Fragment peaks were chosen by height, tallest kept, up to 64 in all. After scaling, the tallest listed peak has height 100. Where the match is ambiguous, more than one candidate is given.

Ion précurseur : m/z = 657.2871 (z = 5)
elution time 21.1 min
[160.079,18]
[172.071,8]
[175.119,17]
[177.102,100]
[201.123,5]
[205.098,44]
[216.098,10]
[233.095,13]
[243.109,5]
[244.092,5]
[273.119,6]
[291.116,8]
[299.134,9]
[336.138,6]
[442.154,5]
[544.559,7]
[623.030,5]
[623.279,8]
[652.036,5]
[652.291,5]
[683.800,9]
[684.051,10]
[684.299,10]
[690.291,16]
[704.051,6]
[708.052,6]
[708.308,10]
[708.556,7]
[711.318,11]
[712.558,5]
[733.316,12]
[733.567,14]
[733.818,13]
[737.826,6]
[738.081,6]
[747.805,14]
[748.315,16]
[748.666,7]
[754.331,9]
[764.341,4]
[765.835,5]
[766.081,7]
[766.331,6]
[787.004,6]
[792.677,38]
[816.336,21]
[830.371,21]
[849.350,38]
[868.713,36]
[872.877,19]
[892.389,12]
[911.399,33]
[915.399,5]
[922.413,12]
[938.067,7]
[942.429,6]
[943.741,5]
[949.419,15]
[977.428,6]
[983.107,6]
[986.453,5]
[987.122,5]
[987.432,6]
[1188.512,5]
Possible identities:
1) GFMTNGADIDEC(cam)KVIHDVC(cam)RN(deam)GEC(cam)VNDR | 0.95
Modified residues: carbamidomethylation on C12, carbamidomethylation on C19, deamidation on N21 and carbamidomethylation on C24 | Error: +1.0 ppm | Bond coverage: 18 of 27 | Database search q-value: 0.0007 | Neutral mass: 3281.399 Da | Stretches of unproven order: G1-F2, V18-N21, G22-D27
Peaks accounted for:
177.102: a2
205.098: b2
849.350: y7
792.677: y19(3+)
868.713: y21(3+)
911.399: y23(3+)
816.336: y13(2+)
830.371: y20(3+)
872.877: y14(2+)
175.119: y1
690.291: y11(2+)
949.419: y24(3+)
747.805: y12(2+)
233.095: internal MT
892.389: y22(3+)
922.413: y15(2+)
711.318: y17(3+)
216.098: internal TN
754.331: y18(3+)
172.071: internal NG
544.559: y13(3+)
273.119: y2-NH3
336.138: b3
983.107: y25(3+)
1188.512: y19(2+)
986.453: y16(2+)
244.092: internal GAD
243.109: internal NGA

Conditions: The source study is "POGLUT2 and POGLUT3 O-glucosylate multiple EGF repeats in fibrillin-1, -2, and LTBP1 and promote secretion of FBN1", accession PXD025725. The sample material stems from Homo sapiens. Sample details: strain: HEK293T; material: recombinant protein purified from conditioned medium; genotype: POGLUT2 and POGLUT3 double knockout; protein: FBN1 C-terminal fragment. The enzyme used for digestion was trypsin. Instrument: Q Exactive, HCD.